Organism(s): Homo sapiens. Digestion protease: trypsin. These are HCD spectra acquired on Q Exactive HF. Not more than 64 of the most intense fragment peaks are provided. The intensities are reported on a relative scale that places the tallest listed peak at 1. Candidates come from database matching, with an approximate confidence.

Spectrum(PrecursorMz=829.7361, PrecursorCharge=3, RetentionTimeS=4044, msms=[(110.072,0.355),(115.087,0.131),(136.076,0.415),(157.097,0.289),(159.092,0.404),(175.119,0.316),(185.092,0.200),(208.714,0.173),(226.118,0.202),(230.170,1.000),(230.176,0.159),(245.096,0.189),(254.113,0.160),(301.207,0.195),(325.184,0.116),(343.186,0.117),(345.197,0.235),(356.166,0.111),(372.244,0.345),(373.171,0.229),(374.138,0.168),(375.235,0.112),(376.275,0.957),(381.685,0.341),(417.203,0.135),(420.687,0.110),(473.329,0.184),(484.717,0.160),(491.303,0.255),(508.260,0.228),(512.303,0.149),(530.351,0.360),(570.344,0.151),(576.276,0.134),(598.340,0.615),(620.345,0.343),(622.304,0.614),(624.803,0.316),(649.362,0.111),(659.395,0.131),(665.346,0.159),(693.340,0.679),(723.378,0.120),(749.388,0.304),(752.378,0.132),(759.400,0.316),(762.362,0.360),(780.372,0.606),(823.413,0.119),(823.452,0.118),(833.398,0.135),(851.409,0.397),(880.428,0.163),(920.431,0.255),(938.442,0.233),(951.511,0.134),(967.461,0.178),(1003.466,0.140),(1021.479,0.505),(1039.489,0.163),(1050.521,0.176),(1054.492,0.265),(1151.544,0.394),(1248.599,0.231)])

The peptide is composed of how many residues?
Residues: 19.

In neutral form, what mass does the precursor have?
2486.186 Da. Working: subtract the proton mass 1.00728 from the m/z, then multiply by 3.

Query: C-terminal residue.
K, that is, lysine.

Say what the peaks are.
- 230.170: intact tag
- 376.275: y1
- 693.340: b4
- 622.304: b3
- 780.372: b5
- 1021.479: b8-H2O
- 136.076: imm. Y
- 851.409: b6
- 1151.544: y8
- 762.362: b5-H2O
- 620.345: y3
- 624.803: y9++
- 749.388: y4
- 157.097: internal-SP-CO
- 1054.492: y7
- 491.303: y2
- 920.431: b7-H2O
- 345.197: b1
- 938.442: b7
- 1248.599: y9
- 508.260: b2
- 185.092: internal-SP
- 967.461: y6
- 880.428: y5
- 1039.489: b8
- 665.346: a4
- 833.398: b6-H2O
- 576.276: y8++
- 752.378: a5
- 823.413: a6

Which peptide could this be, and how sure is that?
1. (tmt)-DYNASASTISPPSSMEEDK(tmt) 0.99